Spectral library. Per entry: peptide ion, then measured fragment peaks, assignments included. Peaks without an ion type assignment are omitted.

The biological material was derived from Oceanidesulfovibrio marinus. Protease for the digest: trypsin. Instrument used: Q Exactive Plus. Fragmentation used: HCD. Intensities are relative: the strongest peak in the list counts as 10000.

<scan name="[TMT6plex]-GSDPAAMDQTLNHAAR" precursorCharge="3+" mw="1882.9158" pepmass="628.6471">
<masses>101.071 104.053 110.071 175.119 230.170 244.093 246.155 247.074 317.193 447.233 454.251 489.250 568.294 586.301 657.341 681.380 700.382 728.377 782.426 893.462 910.485 974.445 1025.512 1156.553</masses>
<heights>836 4194 1047 3682 2846 846 1199 929 1944 1467 2150 10000 3467 1914 5942 2929 1102 8066 2869 1562 1877 1911 2812 967</heights>
<annotation>"imm(Q)" "imm(M)" "imm(H)" "y(1)" "intact tag" "int DQ" "y(2)" "int MD" "y(3)" "y(8)-NH3^2" "y(4)" "b(3)" "y(5)" "b(4)" "b(5)" "y(6)" "a(6)" "b(6)" "y(7)" "y(8)-NH3" "y(8)" "b(8)" "y(9)" "y(10)"</annotation>
</scan>
Confidence: 0.99

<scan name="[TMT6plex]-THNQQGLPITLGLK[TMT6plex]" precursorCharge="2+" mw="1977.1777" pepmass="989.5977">
<masses>230.170 331.217 376.275 468.276 489.359 546.380 582.319 659.465 710.377 760.512 824.490 838.436 895.458 970.649 980.586 981.085 1008.541 1140.753 1218.677 1268.810 1432.810 1510.912</masses>
<heights>7045 2287 10000 3056 1596 6675 2386 2254 2357 3410 1730 3015 2123 9402 2735 6390 7674 2597 1505 1224 1011 1070</heights>
<annotation>"intact tag" "b(1)" "y(1)" "b(2)" "y(2)" "y(3)" "b(3)" "y(4)" "b(4)" "y(5)" "y(13)^2" "b(5)" "b(6)" "y(7)" "parent-H2O^2" "parent-NH3^2" "b(7)" "y(9)" "b(9)" "y(10)" "b(11)" "y(12)"</annotation>
</scan>
Confidence: 0.99

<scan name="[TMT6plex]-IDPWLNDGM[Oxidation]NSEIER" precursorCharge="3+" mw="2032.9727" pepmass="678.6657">
<masses>159.092 175.119 230.170 304.161 417.247 458.281 555.334 633.320 713.418 741.413 747.363 854.497 887.422 951.420 1116.491 1180.489</masses>
<heights>8652 3771 2855 2187 1710 8554 4751 2457 2853 10000 3127 2792 1987 1571 2412 1505</heights>
<annotation>"imm(W)" "y(1)" "intact tag" "y(2)" "y(3)" "b(2)" "b(3)" "y(5)" "a(4)" "b(4)" "y(6)" "b(5)" "y(8)-CH4SO" "y(8)" "y(10)-CH4SO" "y(10)"</annotation>
</scan>
Confidence: 0.99

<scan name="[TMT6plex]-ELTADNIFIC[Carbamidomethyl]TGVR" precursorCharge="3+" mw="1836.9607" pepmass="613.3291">
<masses>120.081 175.119 187.071 230.077 230.170 233.165 261.160 331.207 359.212 432.256 472.296 555.333 573.344 575.259 592.286 644.381 705.370 759.408 845.457 852.439 873.451 986.535</masses>
<heights>6265 2113 917 1499 955 2229 800 991 884 1920 1533 947 2717 569 6821 2477 6157 5483 591 8989 10000 1589</heights>
<annotation>"imm(F)" "y(1)" "int AD" "int DN" "intact tag" "int IF-CO" "int IF" "y(3)" "b(1)" "y(4)" "b(2)" "b(3)-H2O" "b(3)" "y(5)-NH3" "y(5)" "b(4)" "y(6)" "b(5)" "a(6)" "y(7)" "b(6)" "b(7)"</annotation>
</scan>
Confidence: 0.99

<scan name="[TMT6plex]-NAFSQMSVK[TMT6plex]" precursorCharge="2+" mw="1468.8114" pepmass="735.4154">
<masses>230.170 316.219 344.213 376.275 387.255 415.251 475.343 562.322 562.379 649.350 693.416 726.409 726.902 777.410 821.475 995.482 1055.578 1094.551 1126.614</masses>
<heights>10000 1013 4980 8341 1668 4324 1800 4044 3451 1559 2347 2548 5630 1867 1251 1622 2225 1050 1693</heights>
<annotation>"intact tag" "a(1)" "b(1)" "y(1)" "a(2)" "b(2)" "y(2)" "b(3)" "y(3)" "b(4)" "y(4)" "parent-H2O^2" "parent-NH3^2" "b(5)" "y(5)" "b(7)" "y(7)" "b(8)" "y(8)"</annotation>
</scan>
Confidence: 0.99